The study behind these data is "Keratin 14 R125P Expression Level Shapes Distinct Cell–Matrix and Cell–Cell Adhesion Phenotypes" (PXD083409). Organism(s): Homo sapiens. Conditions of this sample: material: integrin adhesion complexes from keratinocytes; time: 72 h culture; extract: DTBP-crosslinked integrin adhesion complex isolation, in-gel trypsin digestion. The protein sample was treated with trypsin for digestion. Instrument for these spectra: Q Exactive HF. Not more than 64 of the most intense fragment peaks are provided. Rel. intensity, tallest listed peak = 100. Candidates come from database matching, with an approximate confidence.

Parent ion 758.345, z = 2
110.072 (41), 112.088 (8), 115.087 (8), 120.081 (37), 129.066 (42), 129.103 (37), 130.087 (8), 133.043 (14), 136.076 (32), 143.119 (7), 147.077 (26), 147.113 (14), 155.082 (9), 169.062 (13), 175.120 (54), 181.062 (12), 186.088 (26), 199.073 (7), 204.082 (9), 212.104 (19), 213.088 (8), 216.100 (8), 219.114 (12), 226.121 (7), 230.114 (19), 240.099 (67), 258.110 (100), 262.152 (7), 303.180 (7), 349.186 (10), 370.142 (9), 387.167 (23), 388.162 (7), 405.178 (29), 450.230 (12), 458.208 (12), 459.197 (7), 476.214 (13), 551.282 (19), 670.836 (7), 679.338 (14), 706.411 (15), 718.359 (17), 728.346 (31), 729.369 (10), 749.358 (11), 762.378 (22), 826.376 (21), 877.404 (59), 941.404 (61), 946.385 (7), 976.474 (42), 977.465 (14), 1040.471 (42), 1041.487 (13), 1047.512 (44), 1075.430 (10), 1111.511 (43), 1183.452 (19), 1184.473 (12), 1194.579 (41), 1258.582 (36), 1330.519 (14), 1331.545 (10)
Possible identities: {"[+42.0106]-SQFAVDM[+15.9949]QTTSSR": "80%"}
Fragment ions: 175.120: y1; 262.152: y2; 349.186: y3; 450.230: y4; 551.282: y5; 679.338: y6; 826.376: y7; 941.404: y8; 1040.471: y9; 1111.511: y10; 1258.582: y11; 258.110: b2; 405.178: b3; 476.214: b4; 762.378: y7-CH4SO; 877.404: y8-CH4SO; 976.474: y9-CH4SO; 1047.512: y10-CH4SO; 1194.579: y11-CH4SO; 240.099: b2-H2O; 387.167: b3-H2O; 458.208: b4-H2O; 230.114: a2; 219.114: int. FA; 112.088: imm(R-NH3); 120.081: imm(F)